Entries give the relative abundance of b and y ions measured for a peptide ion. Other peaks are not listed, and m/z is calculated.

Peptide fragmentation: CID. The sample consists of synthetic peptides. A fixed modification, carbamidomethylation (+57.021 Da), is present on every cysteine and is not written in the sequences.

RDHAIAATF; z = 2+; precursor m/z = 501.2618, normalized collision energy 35
• 166.086 → 0.08 = y1
• 240.619 → 0.01 = b4^2+
• 267.134 → 0.37 = y2
• 272.135 → 0.02 = b2
• 297.161 → 0.06 = b5^2+
• 332.680 → 0.28 = b6^2+
• 338.171 → 0.04 = y3
• 365.698 → 0.01 = y7^2+
• 368.198 → 0.59 = b7^2+
• 409.194 → 0.13 = b3
• 409.208 → 0.13 = y4
• 418.722 → 1.00 = b8^2+
• 423.211 → 0.01 = y8^2+
• 480.231 → 0.09 = b4
• 522.292 → 0.03 = y5
• 593.315 → 0.42 = b5
• 593.329 → 0.42 = y6
• 664.353 → 0.23 = b6
• 730.388 → 0.02 = y7
• 735.390 → 0.51 = b7
• 836.437 → 0.09 = b8
• 845.415 → 0.01 = y8

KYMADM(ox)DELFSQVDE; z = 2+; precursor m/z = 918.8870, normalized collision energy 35
• 263.087 → 0.01 = y2
• 292.166 → 0.01 = b2
• 362.156 → 0.09 = y3
• 423.206 → 0.04 = b3
• 436.170 → 0.01 = b7^2+
• 490.214 → 0.07 = y4
• 494.243 → 0.07 = b4
• 557.233 → 0.02 = b9^2+
• 577.246 → 0.34 = y5
• 609.270 → 0.07 = b5
• 630.767 → 0.07 = b10^2+
• 674.283 → 0.09 = b11^2+
• 724.315 → 0.40 = y6
• 738.313 → 0.32 = b12^2+
• 756.305 → 0.18 = b6
• 787.847 → 0.88 = b13^2+
• 837.399 → 0.18 = y7
• 845.360 → 0.65 = b14^2+
• 871.332 → 0.07 = b7
• 966.441 → 0.04 = y8
• 1000.375 → 0.28 = b8
• 1081.468 → 0.06 = y9
• 1113.459 → 0.58 = b9
• 1228.504 → 0.07 = y10
• 1260.527 → 1.00 = b10
• 1343.531 → 0.05 = y11
• 1347.560 → 0.24 = b11
• 1414.568 → 0.05 = y12
• 1475.618 → 0.27 = b12
• 1545.608 → 0.02 = y13
• 1574.687 → 0.10 = b13
• 1689.714 → 0.01 = b14
• 1708.672 → 0.01 = y14

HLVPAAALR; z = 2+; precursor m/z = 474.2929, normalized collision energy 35
• 175.119 → 0.02 = y1
• 224.139 → 0.02 = b4^2+
• 251.150 → 0.66 = b2
• 251.161 → 0.66 = y5^2+
• 288.203 → 0.01 = y2
• 295.176 → 0.01 = b6^2+
• 299.687 → 0.03 = y6^2+
• 330.695 → 0.01 = b7^2+
• 349.221 → 0.01 = y7^2+
• 350.219 → 0.37 = b3
• 359.240 → 0.01 = y3
• 387.237 → 0.01 = b8^2+
• 430.277 → 0.01 = y4
• 501.314 → 0.01 = y5
• 518.309 → 0.01 = b5
• 589.346 → 0.01 = b6
• 598.367 → 1.00 = y6
• 660.383 → 0.01 = b7
• 697.436 → 0.92 = y7
• 773.467 → 0.02 = b8
• 810.520 → 0.17 = y8

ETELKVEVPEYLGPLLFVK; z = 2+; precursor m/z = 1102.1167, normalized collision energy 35
• 360.140 → 0.02 = b3
• 393.250 → 0.02 = y3
• 473.224 → 0.02 = b4
• 506.334 → 0.01 = y4
• 513.279 → 0.01 = b9^2+
• 525.323 → 0.01 = y9^2+
• 601.319 → 0.03 = b5
• 619.418 → 0.01 = y5
• 638.371 → 0.01 = y11^2+
• 659.332 → 0.01 = b11^2+
• 700.388 → 0.11 = b6
• 715.874 → 0.01 = b12^2+
• 716.471 → 0.03 = y6
• 744.385 → 0.01 = b13^2+
• 752.427 → 0.01 = y13^2+
• 773.492 → 0.10 = y7
• 792.911 → 0.01 = b14^2+
• 829.430 → 0.09 = b7
• 849.453 → 0.01 = b15^2+
• 866.008 → 0.04 = y15^2+
• 886.576 → 0.05 = y8
• 928.499 → 0.28 = b8
• 979.530 → 0.01 = b17^2+
• 987.072 → 0.01 = y17^2+
• 1025.551 → 0.01 = b9
• 1029.064 → 0.01 = b18^2+
• 1049.639 → 0.06 = y9
• 1154.594 → 0.01 = b10
• 1178.682 → 0.01 = y10
• 1275.735 → 1.00 = y11
• 1317.657 → 0.02 = b11
• 1374.803 → 0.19 = y12
• 1430.741 → 0.04 = b12
• 1487.763 → 0.02 = b13
• 1503.846 → 0.25 = y13
• 1584.816 → 0.01 = b14
• 1602.914 → 0.17 = y14
• 1697.900 → 0.01 = b15
• 1731.009 → 0.02 = y15
• 1810.984 → 0.01 = b16
• 1844.093 → 0.01 = y16
• 1958.052 → 0.01 = b17

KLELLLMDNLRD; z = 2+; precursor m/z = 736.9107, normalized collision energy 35
• 242.186 → 0.04 = b2
• 290.146 → 0.03 = y2
• 371.229 → 0.06 = b3
• 382.174 → 0.01 = y6^2+
• 403.230 → 0.04 = y3
• 421.264 → 0.02 = b7^2+
• 478.778 → 0.01 = b8^2+
• 484.313 → 0.10 = b4
• 495.258 → 0.01 = y8^2+
• 517.273 → 0.42 = y4
• 551.800 → 0.02 = y9^2+
• 592.341 → 0.01 = b10^2+
• 597.397 → 0.31 = b5
• 616.321 → 0.01 = y10^2+
• 632.300 → 0.32 = y5
• 670.392 → 0.47 = b11^2+
• 672.863 → 0.01 = y11^2+
• 710.481 → 0.29 = b6
• 763.340 → 0.72 = y6
• 841.522 → 0.16 = b7
• 876.424 → 1.00 = y7
• 956.549 → 0.25 = b8
• 989.508 → 0.53 = y8
• 1070.591 → 0.03 = b9
• 1102.593 → 0.30 = y9
• 1183.676 → 0.04 = b10
• 1231.635 → 0.34 = y10
• 1339.777 → 0.01 = b11
• 1344.719 → 0.23 = y11

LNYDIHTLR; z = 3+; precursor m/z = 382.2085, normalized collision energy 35
• 175.119 → 0.02 = y1
• 195.129 → 0.01 = y3^2+
• 228.134 → 0.24 = b2
• 263.658 → 0.06 = y4^2+
• 288.203 → 0.05 = y2
• 320.200 → 0.24 = y5^2+
• 389.251 → 0.09 = y3
• 391.198 → 0.02 = b3
• 429.211 → 0.01 = b7^2+
• 459.246 → 1.00 = y7^2+
• 485.753 → 0.01 = b8^2+
• 506.225 → 0.06 = b4
• 526.310 → 0.05 = y4
• 619.309 → 0.01 = b5
• 639.394 → 0.01 = y5
• 754.421 → 0.02 = y6
• 756.367 → 0.01 = b6
• 857.415 → 0.01 = b7
• 917.484 → 0.01 = y7

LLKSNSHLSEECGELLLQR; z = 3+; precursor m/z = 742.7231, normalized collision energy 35
• 227.175 → 0.02 = b2
• 265.176 → 0.01 = y4^2+
• 303.178 → 0.09 = y2
• 355.270 → 0.04 = b3
• 386.240 → 0.01 = y6^2+
• 390.722 → 0.05 = b7^2+
• 414.751 → 0.01 = y7^2+
• 416.262 → 0.26 = y3
• 442.302 → 0.06 = b4
• 447.264 → 0.13 = b8^2+
• 490.780 → 0.06 = b9^2+
• 494.766 → 0.08 = y8^2+
• 529.346 → 0.44 = y4
• 555.301 → 0.14 = b10^2+
• 556.345 → 0.09 = b5
• 559.287 → 0.07 = y9^2+
• 619.822 → 0.32 = b11^2+
• 623.808 → 0.05 = y10^2+
• 642.430 → 0.46 = y5
• 643.377 → 0.32 = b6
• 667.324 → 0.73 = y11^2+
• 699.838 → 0.41 = b12^2+
• 723.867 → 0.31 = y12^2+
• 728.348 → 0.51 = b13^2+
• 771.472 → 0.16 = y6
• 780.436 → 0.19 = b7
• 792.870 → 0.41 = b14^2+
• 828.494 → 0.62 = y7
• 835.912 → 0.13 = y14^2+
• 849.412 → 0.54 = b15^2+
• 892.933 → 0.10 = y15^2+
• 893.520 → 0.18 = b8
• 905.954 → 0.52 = b16^2+
• 936.449 → 0.73 = y16^2+
• 962.496 → 0.31 = b17^2+
• 980.552 → 0.06 = b9
• 988.524 → 0.38 = y8
• 1000.497 → 1.00 = y17^2+
• 1026.525 → 0.30 = b18^2+
• 1057.039 → 0.05 = y18^2+
• 1109.595 → 0.06 = b10
• 1117.567 → 0.18 = y9
• 1238.638 → 0.06 = b11
• 1246.610 → 0.09 = y10
• 1333.642 → 0.20 = y11
• 1398.668 → 0.02 = b12
• 1446.726 → 0.06 = y12
• 1584.732 → 0.02 = b14
• 1697.816 → 0.01 = b15
• 1810.900 → 0.01 = b16

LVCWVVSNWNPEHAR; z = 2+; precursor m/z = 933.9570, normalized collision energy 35
• 373.190 → 0.10 = b3
• 383.215 → 0.16 = y3
• 455.220 → 0.01 = y7^2+
• 512.241 → 0.03 = y8^2+
• 512.258 → 0.03 = y4
• 555.757 → 0.02 = y9^2+
• 559.270 → 0.13 = b4
• 605.292 → 0.03 = y10^2+
• 609.310 → 1.00 = y5
• 654.826 → 0.02 = y11^2+
• 658.338 → 0.27 = b5
• 723.353 → 0.47 = y6
• 747.865 → 0.06 = y12^2+
• 757.407 → 0.20 = b6
• 811.383 → 0.03 = b13^2+
• 827.881 → 0.58 = y13^2+
• 844.439 → 0.05 = b7
• 877.415 → 0.10 = y14^2+
• 909.433 → 0.40 = y7
• 958.482 → 0.04 = b8
• 1023.476 → 0.34 = y8
• 1110.508 → 0.95 = y9
• 1144.561 → 0.14 = b9
• 1209.576 → 0.76 = y10
• 1258.604 → 0.10 = b10
• 1308.644 → 0.26 = y11
• 1355.656 → 0.01 = b11
• 1484.699 → 0.04 = b12
• 1494.724 → 0.09 = y12
• 1621.758 → 0.12 = b13
• 1654.754 → 0.01 = y13
• 1692.795 → 0.07 = b14

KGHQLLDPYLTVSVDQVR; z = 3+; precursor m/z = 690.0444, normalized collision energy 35
• 201.627 → 0.01 = y3^2+
• 226.124 → 0.01 = b4^2+
• 259.140 → 0.01 = y4^2+
• 274.187 → 0.03 = y2
• 323.183 → 0.01 = b3
• 339.208 → 0.02 = b6^2+
• 352.190 → 0.01 = y6^2+
• 396.722 → 0.02 = b7^2+
• 401.725 → 0.03 = y7^2+
• 402.246 → 0.07 = y3
• 445.248 → 0.02 = b8^2+
• 451.241 → 0.01 = b4
• 452.248 → 0.03 = y8^2+
• 508.790 → 0.02 = y9^2+
• 517.273 → 0.29 = y4
• 526.780 → 0.13 = b9^2+
• 564.325 → 0.03 = b5
• 583.322 → 0.38 = b10^2+
• 590.322 → 0.04 = y10^2+
• 616.341 → 0.28 = y5
• 633.846 → 0.35 = b11^2+
• 638.848 → 0.16 = y11^2+
• 677.409 → 0.15 = b6
• 683.380 → 0.04 = b12^2+
• 696.362 → 0.01 = y12^2+
• 703.373 → 1.00 = y6
• 726.896 → 0.45 = b13^2+
• 776.430 → 0.11 = b14^2+
• 792.436 → 0.21 = b7
• 802.442 → 0.23 = y7
• 809.446 → 0.02 = y14^2+
• 833.944 → 0.11 = b15^2+
• 873.475 → 0.02 = y15^2+
• 889.489 → 0.02 = b8
• 897.973 → 0.18 = b16^2+
• 903.489 → 0.27 = y8
• 947.507 → 0.28 = b17^2+
• 970.515 → 0.01 = y17^2+
• 1016.573 → 0.05 = y9
• 1052.552 → 0.07 = b9
• 1165.636 → 0.06 = b10
• 1179.637 → 0.01 = y10
• 1266.684 → 0.02 = b11
• 1276.690 → 0.01 = y11
• 1365.753 → 0.01 = b12
• 1391.717 → 0.01 = y12
• 1551.853 → 0.01 = b14
• 1666.880 → 0.01 = b15

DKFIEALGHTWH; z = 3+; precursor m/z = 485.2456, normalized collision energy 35
• 156.077 → 0.21 = y1
• 196.102 → 0.01 = b3^2+
• 222.106 → 0.01 = y3^2+
• 244.129 → 0.09 = b2
• 290.635 → 0.12 = y4^2+
• 317.166 → 0.02 = b5^2+
• 319.146 → 0.11 = y5^2+
• 342.156 → 0.08 = y2
• 352.684 → 0.02 = b6^2+
• 375.688 → 0.08 = y6^2+
• 391.198 → 0.10 = b3
• 409.226 → 0.06 = b7^2+
• 411.206 → 0.27 = y7^2+
• 437.737 → 0.09 = b8^2+
• 443.204 → 0.18 = y3
• 475.728 → 0.61 = y8^2+
• 504.282 → 0.03 = b4
• 506.267 → 0.04 = b9^2+
• 532.270 → 0.33 = y9^2+
• 556.790 → 0.09 = b10^2+
• 580.263 → 0.11 = y4
• 605.804 → 1.00 = y10^2+
• 633.324 → 0.07 = b5
• 637.284 → 0.28 = y5
• 649.830 → 0.10 = b11^2+
• 704.361 → 0.09 = b6
• 750.368 → 0.05 = y6
• 817.445 → 0.03 = b7
• 821.405 → 0.06 = y7
• 874.467 → 0.02 = b8
• 950.448 → 0.04 = y8
• 1011.526 → 0.01 = b9
• 1063.532 → 0.01 = y9
• 1112.573 → 0.01 = b10

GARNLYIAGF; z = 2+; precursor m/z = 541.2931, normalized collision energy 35
• 166.086 → 0.28 = y1
• 223.108 → 0.47 = y2
• 285.167 → 0.02 = b3
• 294.145 → 0.42 = y3
• 338.182 → 0.01 = b6^2+
• 394.724 → 0.05 = b7^2+
• 399.210 → 0.02 = b4
• 407.229 → 0.30 = y4
• 430.243 → 0.34 = b8^2+
• 458.754 → 1.00 = b9^2+
• 477.264 → 0.02 = y8^2+
• 512.294 → 0.21 = b5
• 512.782 → 0.21 = y9^2+
• 570.292 → 0.14 = y5
• 675.357 → 0.33 = b6
• 683.376 → 0.02 = y6
• 788.441 → 0.97 = b7
• 797.419 → 0.01 = y7
• 859.478 → 0.88 = b8
• 916.500 → 0.30 = b9
• 953.520 → 0.01 = y8